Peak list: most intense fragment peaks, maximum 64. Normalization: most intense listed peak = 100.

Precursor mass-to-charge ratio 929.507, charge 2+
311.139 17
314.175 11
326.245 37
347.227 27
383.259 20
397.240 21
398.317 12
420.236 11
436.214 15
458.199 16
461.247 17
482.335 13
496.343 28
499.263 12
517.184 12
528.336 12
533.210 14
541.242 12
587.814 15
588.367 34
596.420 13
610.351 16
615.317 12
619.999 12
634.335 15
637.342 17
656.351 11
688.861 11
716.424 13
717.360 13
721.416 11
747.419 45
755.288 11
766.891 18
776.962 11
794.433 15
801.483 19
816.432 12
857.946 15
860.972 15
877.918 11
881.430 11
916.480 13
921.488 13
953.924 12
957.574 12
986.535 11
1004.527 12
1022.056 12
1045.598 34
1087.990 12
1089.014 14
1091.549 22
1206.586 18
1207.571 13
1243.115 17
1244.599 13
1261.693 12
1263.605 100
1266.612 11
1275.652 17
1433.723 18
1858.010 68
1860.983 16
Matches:
- ILVVGIGN[Deamidated]SAADIASELSK	99%
Backbone bonds with an ion: 11 of 18
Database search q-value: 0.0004
Source protein: Dimethylaniline monooxygenase [N-oxide-forming] 2 (Fmo2, Q8K2I3)
Residues: 187-205
Observed mass: 1856.999 Da
Residues whose order the peaks leave open: A10-D12, A14-E16, L17-K19
Marked peaks: y13 (1263.605); p (1858.010); y7 (747.419); b3 (326.245); y3 (347.227); y11 (1091.549); y16++ (766.891); y15 (1433.723); y12 (1206.586); y6 (634.335); b5 (482.335); y15++ (717.360); y9-NH3 (916.480); y10 (1004.527); y17++ (816.432); y10-H2O (986.535); y14++ (688.861)

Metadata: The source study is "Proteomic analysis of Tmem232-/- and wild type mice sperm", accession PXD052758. The analysed material came from Mus musculus. The digesting enzyme was trypsin. The measurements were made on timsTOF Pro. Fragment m/z values are singly charged equivalents where a charge could be assigned, and as recorded otherwise.